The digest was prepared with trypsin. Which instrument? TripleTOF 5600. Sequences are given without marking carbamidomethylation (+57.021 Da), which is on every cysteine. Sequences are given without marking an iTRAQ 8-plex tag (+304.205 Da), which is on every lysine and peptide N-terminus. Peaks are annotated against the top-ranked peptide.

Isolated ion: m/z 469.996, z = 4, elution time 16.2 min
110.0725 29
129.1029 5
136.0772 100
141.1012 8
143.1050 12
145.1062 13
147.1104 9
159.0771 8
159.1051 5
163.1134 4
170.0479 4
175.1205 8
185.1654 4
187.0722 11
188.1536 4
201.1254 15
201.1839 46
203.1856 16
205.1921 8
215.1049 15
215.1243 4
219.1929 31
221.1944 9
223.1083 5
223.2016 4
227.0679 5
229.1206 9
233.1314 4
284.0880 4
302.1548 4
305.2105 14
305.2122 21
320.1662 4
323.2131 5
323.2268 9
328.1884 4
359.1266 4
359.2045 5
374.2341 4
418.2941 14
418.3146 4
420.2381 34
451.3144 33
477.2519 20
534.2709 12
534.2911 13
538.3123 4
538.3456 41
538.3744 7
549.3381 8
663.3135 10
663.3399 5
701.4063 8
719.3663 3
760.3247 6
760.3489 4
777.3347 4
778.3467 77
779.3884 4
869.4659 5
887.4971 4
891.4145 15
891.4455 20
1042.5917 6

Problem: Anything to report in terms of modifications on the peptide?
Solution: Yes: deamidation on N1.

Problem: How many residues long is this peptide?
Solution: Residue count: 12.

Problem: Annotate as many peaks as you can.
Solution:
m/z 136.0772: immonium Y
m/z 305.2105: tag ion
m/z 420.2381: b1
m/z 451.3144: y1
m/z 477.2519: b2
m/z 534.2911: b3
m/z 538.3456: y2
m/z 663.3135: b4
m/z 663.3399: y9-H2O++
m/z 701.4063: y3
m/z 760.3489: b5-H2O
m/z 778.3467: b5
m/z 869.4659: y5-H2O
m/z 891.4455: b6

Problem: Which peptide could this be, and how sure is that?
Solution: {"N(+0.98)GGEDLVDAYSK": 0.99}

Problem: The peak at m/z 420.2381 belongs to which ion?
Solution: m/z: 420.2381 | Ion: b1 | Description: the first residue (N), charge 1+

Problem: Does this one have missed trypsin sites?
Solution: None present.

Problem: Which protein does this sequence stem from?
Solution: Putative serine protease (DS421_19g670170, A0A6B9VEQ8), residues 293 to 304.